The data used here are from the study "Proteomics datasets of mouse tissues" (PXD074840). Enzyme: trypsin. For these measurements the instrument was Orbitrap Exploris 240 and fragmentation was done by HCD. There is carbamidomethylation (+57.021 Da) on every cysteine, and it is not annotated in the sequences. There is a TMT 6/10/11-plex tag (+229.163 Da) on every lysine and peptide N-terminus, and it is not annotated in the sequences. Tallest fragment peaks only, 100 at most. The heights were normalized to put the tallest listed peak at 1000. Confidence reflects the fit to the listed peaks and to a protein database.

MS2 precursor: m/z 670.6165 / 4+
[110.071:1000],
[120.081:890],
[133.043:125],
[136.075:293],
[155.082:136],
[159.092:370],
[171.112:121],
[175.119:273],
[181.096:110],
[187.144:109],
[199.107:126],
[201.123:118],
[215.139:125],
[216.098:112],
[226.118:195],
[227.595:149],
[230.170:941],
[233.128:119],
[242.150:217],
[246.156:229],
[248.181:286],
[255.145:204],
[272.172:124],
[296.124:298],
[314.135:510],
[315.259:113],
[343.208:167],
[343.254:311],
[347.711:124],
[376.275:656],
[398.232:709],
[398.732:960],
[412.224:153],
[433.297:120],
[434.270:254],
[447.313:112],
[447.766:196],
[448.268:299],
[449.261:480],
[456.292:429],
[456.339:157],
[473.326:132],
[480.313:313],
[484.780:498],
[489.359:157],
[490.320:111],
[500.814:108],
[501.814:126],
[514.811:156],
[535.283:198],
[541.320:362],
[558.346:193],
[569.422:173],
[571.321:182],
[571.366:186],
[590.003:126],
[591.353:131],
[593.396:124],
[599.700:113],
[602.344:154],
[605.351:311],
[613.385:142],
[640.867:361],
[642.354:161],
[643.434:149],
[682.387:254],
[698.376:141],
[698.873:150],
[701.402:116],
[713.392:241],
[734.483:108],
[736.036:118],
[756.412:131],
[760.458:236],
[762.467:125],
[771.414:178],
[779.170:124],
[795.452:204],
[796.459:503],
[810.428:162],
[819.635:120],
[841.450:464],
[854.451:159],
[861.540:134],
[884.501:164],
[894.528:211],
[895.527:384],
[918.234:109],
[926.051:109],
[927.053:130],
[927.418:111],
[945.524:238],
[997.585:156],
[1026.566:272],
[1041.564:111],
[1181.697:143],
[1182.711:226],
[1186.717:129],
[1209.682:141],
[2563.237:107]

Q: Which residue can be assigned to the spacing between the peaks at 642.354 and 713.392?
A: A gap of 71.038 fits alanine (A), residue mass 71.037.

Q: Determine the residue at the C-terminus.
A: Arginine (R).

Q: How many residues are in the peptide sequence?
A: A total of 23 residues.

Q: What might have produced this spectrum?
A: LGNVFHAIQATEQSIQAADLAPR (99%)

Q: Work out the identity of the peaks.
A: imm. H 110.07 | cleaved tag 230.17 | imm. F 120.08 | b7^2 484.78 | b6^2 449.26 | y8 841.45 | y4 456.29 | b8^2 541.32 | b10^2 640.87 | b9^2 605.35 | b1 343.25 | y1 175.12 | b11-18^2 682.39 | y7 713.39 | b5 760.46 | y2-17 255.15 | y5 571.32 | y3 343.21 | y6 642.35 | b14-18^2 854.45 | y8-18^2 412.22 | a9 1181.70 | b4 613.39 | b9 1209.68 | y2 272.17 | a1 315.26 | y10 1041.56
Likely interfering peptide: LLLPWLEAR (2+), giving y2 246.16 | b2 456.34 | b3 569.42 | y6 771.41 | y7 884.50 | y8 997.59